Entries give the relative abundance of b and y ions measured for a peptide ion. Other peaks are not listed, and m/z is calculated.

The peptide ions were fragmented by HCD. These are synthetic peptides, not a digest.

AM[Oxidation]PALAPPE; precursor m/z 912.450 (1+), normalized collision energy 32
219.080 = 7 [b2]
245.113 = 18 [y2]
316.133 = 4 [b3]
342.166 = 100 [y3]
387.170 = 10 [b4]
413.203 = 6 [y4]
500.254 = 10 [b5]
571.291 = 10 [b6]
694.377 = 2 [y7]

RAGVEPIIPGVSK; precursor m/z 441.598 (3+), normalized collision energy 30
147.113 = 5 [y1]
234.145 = 15 [y2]
244.147 = 19 [y5++]
257.143 = 3 [b5++]
285.167 = 6 [b3]
300.689 = 2 [y6++]
305.669 = 9 [b6++]
333.213 = 4 [y3]
384.235 = 32 [b4]
390.235 = 11 [y4]
405.758 = 12 [y8++]
470.279 = 2 [y9++]
487.287 = 100 [y5]
513.278 = 86 [b5]
600.372 = 31 [y6]
610.331 = 13 [b6]
713.456 = 5 [y7]
723.415 = 57 [b7]
810.508 = 9 [y8]
836.499 = 5 [b8]

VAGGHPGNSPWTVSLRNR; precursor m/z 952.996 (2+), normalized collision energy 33
171.113 = 2 [b2]
175.119 = 30 [y1]
228.134 = 2 [b3]
289.162 = 11 [y2]
422.215 = 100 [b5]
519.267 = 4 [b6]
564.817 = 2 [y9++]
576.289 = 6 [b7]
608.333 = 4 [y10++]
645.379 = 6 [y5]
690.332 = 15 [b8]
693.865 = 2 [y12++]
742.392 = 81 [y13++]
744.448 = 2 [y6]
777.364 = 17 [b9]
810.921 = 15 [y14++]
839.432 = 9 [y15++]
845.495 = 4 [y7]
865.940 = 6 [b17++]
867.943 = 19 [y16++]
903.461 = 15 [y17++]
1060.496 = 4 [b11]
1128.627 = 15 [y9]
1161.544 = 2 [b12]
1215.659 = 8 [y10]
1260.612 = 6 [b13]
1329.702 = 2 [y11]
1386.724 = 4 [y12]
1460.728 = 2 [b15]
1483.776 = 26 [y13]
1616.829 = 2 [b16]
1730.872 = 6 [b17]

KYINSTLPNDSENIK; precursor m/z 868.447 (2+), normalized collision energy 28
147.113 = 5 [y1]
260.197 = 5 [y2]
292.166 = 11 [b2]
374.240 = 5 [y3]
405.250 = 16 [b3]
590.314 = 21 [y5]
707.372 = 11 [b6]
795.394 = 5 [b14++]
820.456 = 53 [b7]
916.437 = 100 [y8]
1029.521 = 21 [y9]
1130.569 = 16 [y10]
1146.579 = 11 [b10]
1217.601 = 21 [y11]
1331.644 = 26 [y12]
1444.728 = 21 [y13]
1476.697 = 11 [b13]
1607.791 = 11 [y14]

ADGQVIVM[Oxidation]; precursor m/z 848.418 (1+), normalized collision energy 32
166.053 = 79 [y1]
187.071 = 21 [b2]
244.093 = 12 [b3]
265.122 = 65 [y2]
372.151 = 89 [b4]
378.206 = 21 [y3]
471.220 = 100 [b5]
477.274 = 7 [y4]
584.304 = 29 [b6]
683.372 = 10 [b7]

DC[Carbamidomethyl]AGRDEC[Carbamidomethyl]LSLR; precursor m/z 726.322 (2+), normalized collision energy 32
175.119 = 23 [y1]
276.065 = 9 [b2]
288.203 = 2 [y2]
347.102 = 2 [b3]
375.235 = 5 [y3]
482.666 = 2 [b8++]
488.319 = 2 [y4]
553.275 = 2 [y9++]
560.225 = 5 [b5]
588.793 = 4 [y10++]
648.350 = 10 [y5]
668.808 = 100 [y11++]
675.252 = 8 [b6]
777.392 = 12 [y6]
804.294 = 6 [b7]
892.419 = 11 [y7]
964.325 = 4 [b8]
1077.409 = 4 [b9]
1164.441 = 6 [b10]
1277.525 = 5 [b11]

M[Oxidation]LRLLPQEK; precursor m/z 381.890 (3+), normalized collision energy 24
147.113 = 4 [y1]
209.118 = 2 [b3++]
251.137 = 24 [y4++]
265.660 = 7 [b4++]
276.155 = 7 [y2]
322.202 = 3 [b5++]
404.214 = 5 [y3]
417.228 = 10 [b3]
434.757 = 8 [b7++]
442.272 = 4 [y7++]
498.814 = 8 [y8++]
501.267 = 100 [y4]
530.312 = 49 [b4]
614.351 = 2 [y5]
643.396 = 14 [b5]

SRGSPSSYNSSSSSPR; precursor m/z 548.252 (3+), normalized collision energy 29
175.119 = 5 [y1]
243.127 = 5 [b5++]
244.140 = 2 [b2]
267.138 = 1 [y5++]
272.172 = 11 [y2]
286.643 = 4 [b6++]
330.159 = 7 [b7++]
354.170 = 2 [y7++]
359.204 = 16 [y3]
388.194 = 19 [b4]
411.191 = 2 [y8++]
411.691 = 11 [b8++]
446.236 = 43 [y4]
468.712 = 12 [b9++]
485.247 = 1 [b5]
492.723 = 1 [y9++]
512.228 = 25 [b10++]
533.268 = 89 [y5]
572.279 = 28 [b6]
620.300 = 85 [y6]
659.311 = 100 [b7]
707.332 = 80 [y7]
821.375 = 60 [y8]
822.374 = 78 [b8]
936.417 = 22 [b9]
984.438 = 4 [y9]
1023.449 = 4 [b10]

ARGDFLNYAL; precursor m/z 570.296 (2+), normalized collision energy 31
132.102 = 11 [y1]
203.139 = 14 [y2]
330.677 = 5 [b6++]
366.202 = 1 [y3]
387.698 = 4 [b7++]
400.194 = 5 [b4]
469.230 = 10 [b8++]
547.262 = 15 [b5]
660.346 = 17 [b6]
774.389 = 100 [b7]
937.453 = 31 [b8]
1008.490 = 10 [b9]

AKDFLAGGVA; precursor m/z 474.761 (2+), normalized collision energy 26
189.123 = 12 [y2]
200.139 = 5 [b2]
246.145 = 2 [y3]
303.166 = 4 [y4]
315.166 = 3 [b3]
352.192 = 1 [b7++]
374.203 = 6 [y5]
380.703 = 4 [b8++]
430.237 = 1 [b9++]
462.235 = 3 [b4]
487.287 = 2 [y6]
575.319 = 12 [b5]
646.356 = 12 [b6]
703.377 = 7 [b7]
760.399 = 100 [b8]
859.467 = 32 [b9]
877.478 = 1 [y9]

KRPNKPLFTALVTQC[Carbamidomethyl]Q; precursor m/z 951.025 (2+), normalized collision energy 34
147.076 = 41 [y1]
285.203 = 17 [b2]
307.107 = 100 [y2]
435.166 = 10 [y3]
496.299 = 7 [b4]
536.213 = 12 [y4]
541.827 = 5 [b9++]
577.346 = 28 [b10++]
624.394 = 25 [b5]
633.888 = 35 [b11++]
635.282 = 3 [y5]
683.422 = 21 [b12++]
733.946 = 7 [b13++]
797.975 = 5 [b14++]
834.531 = 10 [b7]
877.990 = 4 [b15++]
981.599 = 11 [b8]
1082.647 = 5 [b9]
1153.684 = 8 [b10]
1266.768 = 13 [b11]
1365.837 = 11 [b12]